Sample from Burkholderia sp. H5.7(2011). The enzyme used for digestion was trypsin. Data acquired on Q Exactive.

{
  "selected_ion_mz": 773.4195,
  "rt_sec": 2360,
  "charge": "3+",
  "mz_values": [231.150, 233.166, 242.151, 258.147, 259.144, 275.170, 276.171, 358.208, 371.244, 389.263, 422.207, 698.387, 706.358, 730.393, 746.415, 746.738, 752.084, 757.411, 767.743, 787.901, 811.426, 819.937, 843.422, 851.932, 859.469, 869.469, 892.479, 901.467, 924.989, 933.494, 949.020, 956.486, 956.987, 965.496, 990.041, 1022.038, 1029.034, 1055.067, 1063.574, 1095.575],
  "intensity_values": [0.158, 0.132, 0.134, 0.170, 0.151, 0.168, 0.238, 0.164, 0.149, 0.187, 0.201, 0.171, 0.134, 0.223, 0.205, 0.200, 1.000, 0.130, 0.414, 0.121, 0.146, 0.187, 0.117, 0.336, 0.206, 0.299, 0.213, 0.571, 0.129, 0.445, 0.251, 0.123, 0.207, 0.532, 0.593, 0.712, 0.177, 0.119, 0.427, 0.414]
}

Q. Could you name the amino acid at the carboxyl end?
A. Lysine (K).

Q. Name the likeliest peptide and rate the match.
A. {"KFIQVQDQVGRDVVNGLM[Oxidation]QK": "very high"}

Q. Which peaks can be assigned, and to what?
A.
| m/z | ion |
|---|---|
| 275.170 | y2 |
| 422.207 | y3 |
| 706.358 | y6 |
| 730.393 | y13^2+ |
| 787.901 | y14^2+ |
| 851.932 | y15^2+ |
| 901.467 | y16^2+ |
| 965.496 | y17^2+ |
| 1022.038 | y18^2+ |
| 1095.575 | y19^2+ |
| 276.171 | b2 |
| 859.469 | b7 |
| 757.411 | b13^2+ |
| 892.479 | b16^2+ |
| 949.020 | b17^2+ |
| 258.147 | y2-NH3 |
| 358.208 | y3-CH4SO |
| 698.387 | y13-CH4SO^2+ |
| 819.937 | y15-CH4SO^2+ |
| 843.422 | y15-NH3^2+ |
| 869.469 | y16-CH4SO^2+ |
| 933.494 | y17-CH4SO^2+ |
| 956.486 | y17-H2O^2+ |
| 956.987 | y17-NH3^2+ |
| 990.041 | y18-CH4SO^2+ |
| 1063.574 | y19-CH4SO^2+ |
| 259.144 | b2-NH3 |
| 371.244 | b3-H2O |
| 752.084 | p-CH4SO^3+ |
| 767.743 | p-NH3^3+ |
| 242.151 | int. IQ |

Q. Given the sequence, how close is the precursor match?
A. The calculated m/z comes out at 773.4144, for an error of +6.6 ppm.

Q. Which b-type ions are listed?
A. b2, b7, b13, b16 and b17.

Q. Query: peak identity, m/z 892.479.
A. m/z 892.479, ion b16^2+, the first 16 residues (KFIQVQDQVGRDVVNG), charge 2+.